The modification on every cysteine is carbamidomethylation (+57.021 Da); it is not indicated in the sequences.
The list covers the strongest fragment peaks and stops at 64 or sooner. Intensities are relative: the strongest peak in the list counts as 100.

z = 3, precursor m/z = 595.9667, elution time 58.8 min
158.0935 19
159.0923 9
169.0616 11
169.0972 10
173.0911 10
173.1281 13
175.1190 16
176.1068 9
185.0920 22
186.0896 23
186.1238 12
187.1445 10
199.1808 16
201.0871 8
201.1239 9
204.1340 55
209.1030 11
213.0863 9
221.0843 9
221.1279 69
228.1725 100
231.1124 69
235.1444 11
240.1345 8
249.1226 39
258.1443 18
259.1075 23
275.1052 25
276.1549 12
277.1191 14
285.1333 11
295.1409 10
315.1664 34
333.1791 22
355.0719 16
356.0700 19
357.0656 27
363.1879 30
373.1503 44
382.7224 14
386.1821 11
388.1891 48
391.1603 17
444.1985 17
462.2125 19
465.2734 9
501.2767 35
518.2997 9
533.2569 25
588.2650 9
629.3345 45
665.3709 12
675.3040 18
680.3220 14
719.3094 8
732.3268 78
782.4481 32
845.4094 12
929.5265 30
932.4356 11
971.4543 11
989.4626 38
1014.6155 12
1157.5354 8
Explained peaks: y1 +R (175.1190), y5 (675.3040), y6 +G (732.3268), y7 +L (845.4094), y8 +S (932.4356), y9 +G (989.4626), b2 +[+26.0157]-TM[+15.9949] (275.1052), b3 +L (388.1891), b4 +L (501.2767), b5 +Q (629.3345), y1-NH3 (158.0935), y9-H2O (971.4543), internal-GSL-H2O (240.1345), internal-GSL (258.1443), internal-GSLG (315.1664)
Matches:
1. [+26.0157]-TM[+15.9949]LLQPAGSLGSYSYR (90%)
Modifications: an acetaldehyde adduct on the N-terminus and oxidation on M2 | Calculated mass: 1784.8767 Da | Mass error: +0.9 ppm | Matched intensity: 29% | Protein match: Prostaglandin-H2 D-isomerase (PTGDS, P41222) | Position in protein: 93-108 | Order not shown by the fragments: T1-M2, P6-A7, S12-Y15

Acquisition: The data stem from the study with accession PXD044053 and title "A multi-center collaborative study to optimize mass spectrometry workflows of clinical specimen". In terms of species, the sample is from Homo sapiens. Digested with trypsin. Fragmentation method: HCD.